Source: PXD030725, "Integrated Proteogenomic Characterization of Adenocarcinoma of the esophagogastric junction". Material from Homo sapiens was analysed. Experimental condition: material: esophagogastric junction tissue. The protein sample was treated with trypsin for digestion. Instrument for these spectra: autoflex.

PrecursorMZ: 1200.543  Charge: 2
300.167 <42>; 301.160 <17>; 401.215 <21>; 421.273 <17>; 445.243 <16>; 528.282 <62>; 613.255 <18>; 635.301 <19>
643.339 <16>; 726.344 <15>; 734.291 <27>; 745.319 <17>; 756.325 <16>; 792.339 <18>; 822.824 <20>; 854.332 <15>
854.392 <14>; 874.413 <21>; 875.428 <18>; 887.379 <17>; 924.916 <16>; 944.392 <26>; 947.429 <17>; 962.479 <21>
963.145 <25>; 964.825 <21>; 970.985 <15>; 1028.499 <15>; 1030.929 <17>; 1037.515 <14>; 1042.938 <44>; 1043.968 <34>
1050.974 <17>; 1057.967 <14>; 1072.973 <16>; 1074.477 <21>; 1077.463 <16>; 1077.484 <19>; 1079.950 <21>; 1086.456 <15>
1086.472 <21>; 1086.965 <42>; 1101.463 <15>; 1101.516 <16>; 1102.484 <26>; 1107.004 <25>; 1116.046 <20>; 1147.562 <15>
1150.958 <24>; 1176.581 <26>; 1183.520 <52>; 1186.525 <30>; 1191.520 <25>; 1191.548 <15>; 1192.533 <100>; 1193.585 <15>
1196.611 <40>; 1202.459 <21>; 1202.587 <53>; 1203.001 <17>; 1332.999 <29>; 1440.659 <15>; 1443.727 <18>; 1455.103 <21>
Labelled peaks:
887.38,y8
944.39,y9
1186.53,y11
1050.97,y19 2+
300.17,b2
528.28,b4
1101.46,b9
1042.94,b18 2+
1086.47,b19 2+
445.24,y4-H2O
756.33,y14-NH3 2+
726.34,b6-NH3
854.39,b7-H2O
1077.46,b19-H2O 2+
1191.55,p-H2O 2+
1086.97,b19 2+ M+1
Candidates: {"LWLDNTENDLNQGDDHGFSPL": 0.60, "other": 0.40}
Precursor neutral mass: 2399.071 Da